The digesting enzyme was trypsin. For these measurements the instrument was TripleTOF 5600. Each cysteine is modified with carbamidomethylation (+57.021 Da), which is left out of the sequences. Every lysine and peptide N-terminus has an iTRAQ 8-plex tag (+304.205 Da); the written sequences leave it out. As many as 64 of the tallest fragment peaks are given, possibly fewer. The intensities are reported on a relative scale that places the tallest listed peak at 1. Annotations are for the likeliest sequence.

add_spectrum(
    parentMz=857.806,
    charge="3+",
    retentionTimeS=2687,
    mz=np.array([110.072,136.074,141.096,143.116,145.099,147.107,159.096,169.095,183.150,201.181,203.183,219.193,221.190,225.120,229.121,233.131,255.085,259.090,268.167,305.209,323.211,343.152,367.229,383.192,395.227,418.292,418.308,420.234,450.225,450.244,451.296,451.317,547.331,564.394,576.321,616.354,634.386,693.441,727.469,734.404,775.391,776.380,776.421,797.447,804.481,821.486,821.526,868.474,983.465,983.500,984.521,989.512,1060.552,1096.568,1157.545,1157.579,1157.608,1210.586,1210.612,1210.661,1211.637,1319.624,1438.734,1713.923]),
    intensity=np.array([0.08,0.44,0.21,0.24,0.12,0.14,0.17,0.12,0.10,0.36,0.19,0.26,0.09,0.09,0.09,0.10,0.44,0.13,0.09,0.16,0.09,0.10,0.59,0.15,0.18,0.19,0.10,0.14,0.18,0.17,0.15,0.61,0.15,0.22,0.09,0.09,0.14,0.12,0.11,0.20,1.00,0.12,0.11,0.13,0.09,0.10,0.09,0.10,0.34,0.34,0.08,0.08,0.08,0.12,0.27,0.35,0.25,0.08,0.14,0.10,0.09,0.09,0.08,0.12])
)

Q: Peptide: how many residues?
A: A total of 18 residues.

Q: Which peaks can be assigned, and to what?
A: 451.317 y1, 564.394 y2, 693.441 y3, 821.486 y4, 418.292 b1, 547.331 b2, 797.447 b4, 868.474 b5, 983.500 b6, 1096.568 b7, 1210.612 b9, 1438.734 b11, 804.481 y4-NH3, 616.354 b3-H2O, 136.074 imm(Y), 305.209 intact tag

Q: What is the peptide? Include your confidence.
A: LESYADIGGLDAQIQEIK
Confidence: 99%

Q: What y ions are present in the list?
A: y1, y2, y3 and y4.